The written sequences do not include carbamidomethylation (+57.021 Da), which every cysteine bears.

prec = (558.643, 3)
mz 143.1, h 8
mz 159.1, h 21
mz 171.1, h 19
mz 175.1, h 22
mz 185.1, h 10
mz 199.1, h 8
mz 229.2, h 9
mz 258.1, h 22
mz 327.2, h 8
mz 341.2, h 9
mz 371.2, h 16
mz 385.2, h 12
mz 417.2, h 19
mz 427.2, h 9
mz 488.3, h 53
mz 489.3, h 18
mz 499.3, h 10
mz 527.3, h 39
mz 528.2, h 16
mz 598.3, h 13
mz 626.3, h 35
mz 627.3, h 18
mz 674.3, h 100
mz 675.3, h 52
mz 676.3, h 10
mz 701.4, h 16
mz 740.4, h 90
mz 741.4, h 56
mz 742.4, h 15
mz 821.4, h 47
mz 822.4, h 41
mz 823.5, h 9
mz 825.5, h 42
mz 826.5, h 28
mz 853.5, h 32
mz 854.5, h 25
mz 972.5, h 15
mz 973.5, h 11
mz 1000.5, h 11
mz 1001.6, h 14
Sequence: TRPTAVNLFWAIER (0.99)
Elemental formula: C77H120N22O20
Backbone bonds with an ion: 9 of 13
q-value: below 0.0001
Organism: Trichodesmium erythraeum
Precursor neutral mass: 1672.907 Da
Order taken from the database: T1-R2, P3-A5, I12-E13
Annotated peaks:
mz,ion
159.1,immonium W
175.1,y1
258.1,b2
327.2,a3
417.2,y3
427.2,b8(2+)
488.3,y4
489.3,y4 isotope
499.3,a5
527.3,b5
528.2,b5 isotope
598.3,a6
626.3,b6
627.3,b6 isotope
674.3,y5
675.3,y5 isotope
740.4,b7
741.4,b7 isotope
821.4,y6
853.5,b8
1000.5,b9

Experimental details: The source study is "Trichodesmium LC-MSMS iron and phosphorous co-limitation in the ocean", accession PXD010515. The analysed material came from Trichodesmium erythraeum IMS101. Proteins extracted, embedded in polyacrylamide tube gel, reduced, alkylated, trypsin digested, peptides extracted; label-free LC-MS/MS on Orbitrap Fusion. Conditions of this sample: strain: IMS101. Proteins were proteolysed with trypsin. Mass spectrometer used: Orbitrap Fusion. Fragment tolerance: 0.5 m/z.